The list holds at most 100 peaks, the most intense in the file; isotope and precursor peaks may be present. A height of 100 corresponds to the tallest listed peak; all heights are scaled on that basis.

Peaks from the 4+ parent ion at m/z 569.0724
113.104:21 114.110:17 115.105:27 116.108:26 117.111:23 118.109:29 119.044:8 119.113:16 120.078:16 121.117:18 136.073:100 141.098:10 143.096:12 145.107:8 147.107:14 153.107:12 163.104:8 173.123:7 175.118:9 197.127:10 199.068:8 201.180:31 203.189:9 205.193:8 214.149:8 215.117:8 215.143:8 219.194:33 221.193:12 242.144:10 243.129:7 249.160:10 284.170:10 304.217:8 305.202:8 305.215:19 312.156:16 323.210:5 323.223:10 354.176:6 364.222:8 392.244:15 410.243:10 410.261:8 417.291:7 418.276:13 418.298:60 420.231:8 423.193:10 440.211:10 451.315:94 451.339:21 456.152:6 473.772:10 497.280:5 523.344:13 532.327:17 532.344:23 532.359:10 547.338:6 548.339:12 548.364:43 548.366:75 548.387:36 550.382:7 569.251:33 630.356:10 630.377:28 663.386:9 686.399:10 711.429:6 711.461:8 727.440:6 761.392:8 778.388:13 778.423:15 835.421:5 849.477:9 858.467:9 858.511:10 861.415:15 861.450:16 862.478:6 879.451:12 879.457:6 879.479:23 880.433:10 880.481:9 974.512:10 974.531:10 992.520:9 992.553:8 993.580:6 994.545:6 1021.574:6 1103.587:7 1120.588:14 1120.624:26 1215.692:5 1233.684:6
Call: [iTRAQ8plex]-INMDTIQIESLYPK[iTRAQ8plex], 0.99
Modified residues: an iTRAQ 8-plex tag on the N-terminus and an iTRAQ 8-plex tag on K14
Elemental formula: C88[13C]14H169N23[15N]2O30S
Calculated monoisotopic mass: 2272.2598 Da
Backbone bonds with an ion: 11 of 13
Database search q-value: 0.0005
Fragment assignments: 113.10 [tag reporter], 114.11 [tag reporter], 115.11 [tag reporter], 116.11 [tag reporter], 117.11 [tag reporter], 118.11 [tag reporter], 119.11 [tag reporter], 121.12 [tag reporter], 136.07 [imm. Y], 305.22 [cleaved tag], 418.30 [b1], 451.32 [y1], 532.34 [b2], 548.37 [y2], 663.39 [b3], 711.43 [y3], 761.39 [b4-NH3], 778.42 [b4], 861.45 [b5-H2O], 862.48 [y12-H2O²⁺], 879.46 [b5], 974.53 [b6-H2O], 992.55 [b6], 1103.59 [b7-NH3], 1120.59 [b7], 1215.69 [b8-H2O], 1233.68 [b8]

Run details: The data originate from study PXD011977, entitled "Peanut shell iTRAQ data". Species: Arachis hypogaea. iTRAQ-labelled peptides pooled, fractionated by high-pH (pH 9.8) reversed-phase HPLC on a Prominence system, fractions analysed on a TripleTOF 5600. Sample conditions: run type: fraction series; material: shell; extract: high-pH reversed-phase peptide fraction; itraq channels: mixed treatment conditions. Digestion enzyme: trypsin. The mass spectrometer used for acquisition was TripleTOF 5600.